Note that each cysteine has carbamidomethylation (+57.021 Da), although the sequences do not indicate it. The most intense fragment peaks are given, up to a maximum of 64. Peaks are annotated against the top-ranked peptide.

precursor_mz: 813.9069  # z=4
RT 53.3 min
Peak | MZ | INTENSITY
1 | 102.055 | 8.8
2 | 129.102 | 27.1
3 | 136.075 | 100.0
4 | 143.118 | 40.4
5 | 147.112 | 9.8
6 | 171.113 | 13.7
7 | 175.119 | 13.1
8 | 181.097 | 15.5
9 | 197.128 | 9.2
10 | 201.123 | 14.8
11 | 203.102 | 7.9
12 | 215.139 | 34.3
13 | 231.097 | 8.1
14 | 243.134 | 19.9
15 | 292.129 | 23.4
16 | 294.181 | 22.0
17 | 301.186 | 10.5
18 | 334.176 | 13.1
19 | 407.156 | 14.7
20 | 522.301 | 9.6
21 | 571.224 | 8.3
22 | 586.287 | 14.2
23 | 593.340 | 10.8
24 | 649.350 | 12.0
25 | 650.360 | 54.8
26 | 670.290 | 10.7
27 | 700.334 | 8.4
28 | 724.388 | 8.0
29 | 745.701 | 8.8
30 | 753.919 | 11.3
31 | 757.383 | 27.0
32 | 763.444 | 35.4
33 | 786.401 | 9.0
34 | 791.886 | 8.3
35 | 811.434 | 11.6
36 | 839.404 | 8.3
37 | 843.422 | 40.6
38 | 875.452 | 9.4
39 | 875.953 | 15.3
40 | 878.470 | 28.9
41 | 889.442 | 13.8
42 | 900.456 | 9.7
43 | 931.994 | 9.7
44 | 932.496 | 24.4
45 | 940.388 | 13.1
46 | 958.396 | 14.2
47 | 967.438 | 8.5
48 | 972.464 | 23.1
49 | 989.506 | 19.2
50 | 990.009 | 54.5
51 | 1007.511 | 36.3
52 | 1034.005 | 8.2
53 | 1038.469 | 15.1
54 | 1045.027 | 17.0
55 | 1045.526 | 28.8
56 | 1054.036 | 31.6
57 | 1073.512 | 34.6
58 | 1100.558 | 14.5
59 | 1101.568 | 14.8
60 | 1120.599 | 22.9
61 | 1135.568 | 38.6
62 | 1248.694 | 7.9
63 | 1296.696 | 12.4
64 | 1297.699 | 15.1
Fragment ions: y1 +K = 147.112; y2 +F = 294.181; y4 +YE = 586.287; y6 +SL = 786.401; y7 +G = 843.422; y8 +E = 972.464; y9 +T = 1073.512; b4 = 571.224; b5 +V = 670.290; b8 +NSS = 958.396; b19^2+ = 1034.005; y1-H2O = 129.102; b8-H2O = 940.388; b16-H2O^2+ = 889.442; Imm-E = 102.055; Imm-Y = 136.075
Best match: NW[+3.9949]HEVNSSPSKPTILTVDGLTEGSLYEFK, very low

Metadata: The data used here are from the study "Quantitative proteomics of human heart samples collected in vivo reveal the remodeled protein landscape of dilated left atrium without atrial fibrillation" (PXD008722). The analysed material came from Homo sapiens. Sample conditions: material: right atrium biopsy; clinical group: mitral valve regurgitation; fraction: 3. Digestion was done with trypsin. Acquired on Q Exactive with HCD.